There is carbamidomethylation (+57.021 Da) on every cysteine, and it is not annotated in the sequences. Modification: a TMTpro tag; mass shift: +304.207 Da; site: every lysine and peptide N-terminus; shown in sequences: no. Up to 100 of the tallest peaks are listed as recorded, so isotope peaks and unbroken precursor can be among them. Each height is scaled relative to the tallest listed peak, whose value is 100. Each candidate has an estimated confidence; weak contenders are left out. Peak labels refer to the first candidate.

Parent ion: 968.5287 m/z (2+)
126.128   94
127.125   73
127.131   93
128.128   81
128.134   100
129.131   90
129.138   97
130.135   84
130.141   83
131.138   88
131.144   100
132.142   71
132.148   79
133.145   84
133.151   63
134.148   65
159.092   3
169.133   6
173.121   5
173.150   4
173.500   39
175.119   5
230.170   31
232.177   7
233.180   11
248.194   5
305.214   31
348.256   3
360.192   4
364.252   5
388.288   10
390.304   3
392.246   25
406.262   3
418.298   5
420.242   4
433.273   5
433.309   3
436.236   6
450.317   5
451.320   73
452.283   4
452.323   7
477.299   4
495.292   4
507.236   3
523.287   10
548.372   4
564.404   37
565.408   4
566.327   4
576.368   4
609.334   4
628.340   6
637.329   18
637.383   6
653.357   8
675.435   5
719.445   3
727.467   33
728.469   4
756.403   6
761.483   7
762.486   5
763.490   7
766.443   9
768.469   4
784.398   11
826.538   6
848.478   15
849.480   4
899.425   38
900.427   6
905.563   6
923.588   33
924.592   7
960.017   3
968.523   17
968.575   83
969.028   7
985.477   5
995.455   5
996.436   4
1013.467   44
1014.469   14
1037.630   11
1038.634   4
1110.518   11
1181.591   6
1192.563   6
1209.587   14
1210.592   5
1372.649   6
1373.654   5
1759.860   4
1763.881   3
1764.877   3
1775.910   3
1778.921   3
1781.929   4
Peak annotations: tag reporter (126.128); tag reporter (127.125); tag reporter (127.131); tag reporter (128.128); tag reporter (128.134); tag reporter (129.131); tag reporter (129.138); tag reporter (130.135); tag reporter (130.141); tag reporter (131.138); tag reporter (131.144); tag reporter (132.142); tag reporter (132.148); tag reporter (133.145); tag reporter (133.151); tag reporter (134.148); tag ion (305.214); int(PVY) (360.192); a1 (364.252); b1 (392.246); y1-H2O (433.309); y1 (451.320); y1 M+1 (452.323); a2 (495.292); b2 (523.287); y2 (564.404); y2 M+1 (565.408); a3 (609.334); b3 (637.329); y3 (727.467); y3 M+1 (728.469); a4 (756.403); b4 (784.398); y4 (826.538); b5 (899.425); b5 M+1 (900.427); y5 (923.588); y5 M+1 (924.592); precursor-NH3 2+ (960.017); precursor 2+ (968.523); precursor 2+ M+1 (969.028); a6 (985.477); b6-H2O (995.455); b6-NH3 (996.436); b6 (1013.467); b6 M+1 (1014.469); y6 (1037.630); y6 M+1 (1038.634); b7 (1110.518); a8 (1181.591); b8-NH3 (1192.563); b8 (1209.587); b8 M+1 (1210.592); b9 (1372.649); b9 M+1 (1373.654)
Best hit: SMNFDNPVYLK
How sure: 99%
Also possible: nothing close
Molecular formula: C76[13C]14H140N16[15N]4O24S
Calculated mass: 1935.0421 Da
Intensity explained: 83%
Bond coverage: 10 of 10
Organism: Rattus norvegicus
Observed mass: 1935.043 Da
Residues the ladder does not order: none

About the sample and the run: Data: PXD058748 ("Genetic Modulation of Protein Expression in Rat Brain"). Sample: Rattus norvegicus. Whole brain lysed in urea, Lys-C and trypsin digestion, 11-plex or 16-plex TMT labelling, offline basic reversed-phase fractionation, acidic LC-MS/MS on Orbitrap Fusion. Sample conditions: material: whole brain. The peptides come from proteins digested with trypsin. Instrument: Orbitrap Fusion (fragmentation by HCD).